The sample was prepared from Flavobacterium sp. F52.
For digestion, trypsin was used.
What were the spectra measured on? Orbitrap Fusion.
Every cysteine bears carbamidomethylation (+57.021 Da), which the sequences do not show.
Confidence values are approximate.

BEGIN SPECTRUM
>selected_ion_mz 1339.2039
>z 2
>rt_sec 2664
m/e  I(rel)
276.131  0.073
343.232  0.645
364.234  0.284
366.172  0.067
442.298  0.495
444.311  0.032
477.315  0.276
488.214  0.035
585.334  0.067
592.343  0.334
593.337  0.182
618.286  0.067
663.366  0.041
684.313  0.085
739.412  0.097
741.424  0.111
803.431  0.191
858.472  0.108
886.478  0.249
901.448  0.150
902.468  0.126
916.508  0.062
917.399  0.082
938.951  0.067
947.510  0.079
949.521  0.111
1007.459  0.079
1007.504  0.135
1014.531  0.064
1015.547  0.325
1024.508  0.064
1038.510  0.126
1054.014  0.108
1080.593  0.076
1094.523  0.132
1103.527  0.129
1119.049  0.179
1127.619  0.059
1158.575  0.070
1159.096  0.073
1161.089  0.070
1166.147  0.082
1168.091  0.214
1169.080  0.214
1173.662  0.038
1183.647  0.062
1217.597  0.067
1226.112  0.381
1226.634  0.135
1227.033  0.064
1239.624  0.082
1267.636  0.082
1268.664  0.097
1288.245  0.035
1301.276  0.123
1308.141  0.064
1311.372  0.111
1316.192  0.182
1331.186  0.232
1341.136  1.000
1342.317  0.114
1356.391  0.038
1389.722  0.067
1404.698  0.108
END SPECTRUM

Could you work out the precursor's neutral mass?
2676.393 Da, the result of (m/z minus 1.00728) times 2.

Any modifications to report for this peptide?
Modifications to report: none.

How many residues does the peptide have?
It contains 22 residues.

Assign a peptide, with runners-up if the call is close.
1. ILHIDFFQLFDDKEITMEVPVK [almost certain, 99%]

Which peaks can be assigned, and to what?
{"y(3)": 343.232, "b(3)": 364.234, "y(4)": 442.298, "b(4)": 477.315, "b(5)": 592.343, "b(6)": 739.412, "y(7)": 803.431, "b(7)": 886.478, "y(8)": 916.508, "b(8)": 1014.531, "b(17) 2+": 1054.014, "b(9)": 1127.619, "b(19)-H2O 2+": 1159.096, "b(19) 2+": 1168.091, "y(10)": 1173.662, "y(20)-NH3 2+": 1217.597, "y(20) 2+": 1226.112, "b(11)": 1389.722}